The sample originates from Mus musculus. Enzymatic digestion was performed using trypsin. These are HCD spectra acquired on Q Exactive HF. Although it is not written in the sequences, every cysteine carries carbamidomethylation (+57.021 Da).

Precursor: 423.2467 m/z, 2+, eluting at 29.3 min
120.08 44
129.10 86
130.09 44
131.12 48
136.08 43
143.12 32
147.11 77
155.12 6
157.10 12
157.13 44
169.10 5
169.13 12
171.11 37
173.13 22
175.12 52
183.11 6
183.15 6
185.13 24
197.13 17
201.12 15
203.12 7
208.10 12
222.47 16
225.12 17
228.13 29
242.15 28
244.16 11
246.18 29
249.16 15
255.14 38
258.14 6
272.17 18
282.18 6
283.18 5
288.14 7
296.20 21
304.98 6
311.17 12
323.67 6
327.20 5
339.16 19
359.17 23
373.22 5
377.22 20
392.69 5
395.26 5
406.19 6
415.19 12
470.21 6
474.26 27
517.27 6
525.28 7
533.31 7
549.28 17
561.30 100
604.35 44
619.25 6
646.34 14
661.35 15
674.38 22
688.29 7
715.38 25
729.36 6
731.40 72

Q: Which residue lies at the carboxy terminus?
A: K, that is, lysine.

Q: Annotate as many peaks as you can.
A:
147.11 y1 +K
246.18 y2 +V
377.22 y3 +M
533.31 y5 +GV
604.35 y6 +A
242.15 b2 +LQ
129.10 y1-18
130.09 y1-17
715.38 y7-17
225.12 b2-17
228.13 int(AGV)
288.14 int(GVM)
359.17 int(AGVM)

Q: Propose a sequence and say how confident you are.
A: LQAGVMVK
Probability correct: 98%
Other possibilities: n/a

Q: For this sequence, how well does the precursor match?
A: The expected m/z is 423.2493, making the error -6.2 ppm.

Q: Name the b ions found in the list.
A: b2.